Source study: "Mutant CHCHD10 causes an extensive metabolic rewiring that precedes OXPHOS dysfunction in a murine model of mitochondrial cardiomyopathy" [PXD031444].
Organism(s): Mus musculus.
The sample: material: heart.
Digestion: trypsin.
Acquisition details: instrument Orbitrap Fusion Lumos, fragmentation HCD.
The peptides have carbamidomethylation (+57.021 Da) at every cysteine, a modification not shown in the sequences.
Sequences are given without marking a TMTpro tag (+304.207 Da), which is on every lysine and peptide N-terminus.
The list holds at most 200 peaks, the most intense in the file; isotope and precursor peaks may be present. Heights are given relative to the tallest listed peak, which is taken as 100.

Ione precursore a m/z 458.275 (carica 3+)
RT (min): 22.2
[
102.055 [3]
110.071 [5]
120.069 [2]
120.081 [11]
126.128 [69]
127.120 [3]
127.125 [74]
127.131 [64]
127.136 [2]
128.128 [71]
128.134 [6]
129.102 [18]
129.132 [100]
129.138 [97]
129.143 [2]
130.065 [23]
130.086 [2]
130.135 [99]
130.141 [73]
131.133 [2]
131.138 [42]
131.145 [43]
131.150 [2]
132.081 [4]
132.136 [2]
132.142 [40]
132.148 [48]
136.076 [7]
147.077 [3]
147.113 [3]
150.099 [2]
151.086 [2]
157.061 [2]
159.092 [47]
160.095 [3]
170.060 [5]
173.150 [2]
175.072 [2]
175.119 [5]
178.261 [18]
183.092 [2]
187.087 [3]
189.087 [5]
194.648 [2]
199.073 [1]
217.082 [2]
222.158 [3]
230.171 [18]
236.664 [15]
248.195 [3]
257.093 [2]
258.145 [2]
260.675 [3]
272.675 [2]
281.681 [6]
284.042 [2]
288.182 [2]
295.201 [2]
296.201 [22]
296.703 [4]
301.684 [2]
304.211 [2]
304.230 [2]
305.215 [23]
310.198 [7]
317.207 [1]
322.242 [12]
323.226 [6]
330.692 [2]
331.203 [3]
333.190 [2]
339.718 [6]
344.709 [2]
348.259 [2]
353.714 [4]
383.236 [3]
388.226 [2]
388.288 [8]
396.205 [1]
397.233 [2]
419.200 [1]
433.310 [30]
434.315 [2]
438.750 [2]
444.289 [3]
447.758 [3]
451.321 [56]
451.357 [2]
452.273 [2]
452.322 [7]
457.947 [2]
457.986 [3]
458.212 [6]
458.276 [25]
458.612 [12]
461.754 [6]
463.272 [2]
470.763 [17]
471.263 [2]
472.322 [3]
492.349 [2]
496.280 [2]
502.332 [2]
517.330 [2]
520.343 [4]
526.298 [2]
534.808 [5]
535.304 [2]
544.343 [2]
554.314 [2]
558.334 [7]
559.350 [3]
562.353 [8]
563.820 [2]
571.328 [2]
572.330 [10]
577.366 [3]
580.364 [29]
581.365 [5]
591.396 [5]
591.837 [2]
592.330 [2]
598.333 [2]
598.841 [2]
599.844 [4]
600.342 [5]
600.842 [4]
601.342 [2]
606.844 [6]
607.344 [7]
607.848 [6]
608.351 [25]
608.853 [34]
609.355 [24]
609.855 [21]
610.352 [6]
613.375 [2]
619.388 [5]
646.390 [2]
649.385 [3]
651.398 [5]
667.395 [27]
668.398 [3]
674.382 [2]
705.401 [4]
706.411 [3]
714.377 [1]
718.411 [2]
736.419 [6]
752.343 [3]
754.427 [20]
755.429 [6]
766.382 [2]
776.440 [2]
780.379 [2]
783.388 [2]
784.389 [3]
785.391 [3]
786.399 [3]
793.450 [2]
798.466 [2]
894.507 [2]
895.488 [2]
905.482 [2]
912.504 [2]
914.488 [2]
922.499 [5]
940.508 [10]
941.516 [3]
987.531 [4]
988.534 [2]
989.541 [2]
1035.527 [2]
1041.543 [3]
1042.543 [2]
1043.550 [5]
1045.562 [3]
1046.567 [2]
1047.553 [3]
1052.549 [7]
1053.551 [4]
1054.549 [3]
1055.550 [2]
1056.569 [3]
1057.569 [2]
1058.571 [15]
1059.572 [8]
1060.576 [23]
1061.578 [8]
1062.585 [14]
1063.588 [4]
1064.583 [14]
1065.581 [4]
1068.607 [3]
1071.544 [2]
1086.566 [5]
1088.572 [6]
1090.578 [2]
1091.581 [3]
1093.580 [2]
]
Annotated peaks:
y1 +K 451.321
y2 +E 580.364
y3 +S 667.395
y4 +S 754.427
b3 +ASR 619.388
b3^2 310.198
b4^2 +S 353.714
b5 +S 793.450
b5^2 397.233
b6 +E 922.499
b6^2 461.754
y1-H2O 433.310
y2-H2O 562.353
y2-H2O^2 281.681
y3-H2O 649.385
y4-H2O 736.419
b3-NH3^2 301.684
b4-H2O^2 344.709
b5-NH3 776.440
b5-H2O^2 388.226
b6-NH3 905.482
a1 348.259
a3 591.396
parent-H2O^3 452.273
parent^3 458.276
imm. E 102.055
whole tag 305.215
tag reporter 126.128
tag reporter 127.120
tag reporter 127.125
tag reporter 127.131
tag reporter 127.136
tag reporter 128.128
tag reporter 128.134
tag reporter 129.132
tag reporter 129.138
tag reporter 129.143
tag reporter 130.135
tag reporter 130.141
tag reporter 131.133
tag reporter 131.138
tag reporter 131.145
tag reporter 131.150
tag reporter 132.136
tag reporter 132.142
tag reporter 132.148
y1-H2O iso1 434.315
y1 iso1 452.322
parent^3 iso1 458.612
y2 iso1 581.365
y3 iso1 668.398
y4 iso1 755.429
Peptide: ASRSSEK
Confidence in the match: 0.80
Other candidates: something unlisted (0.20)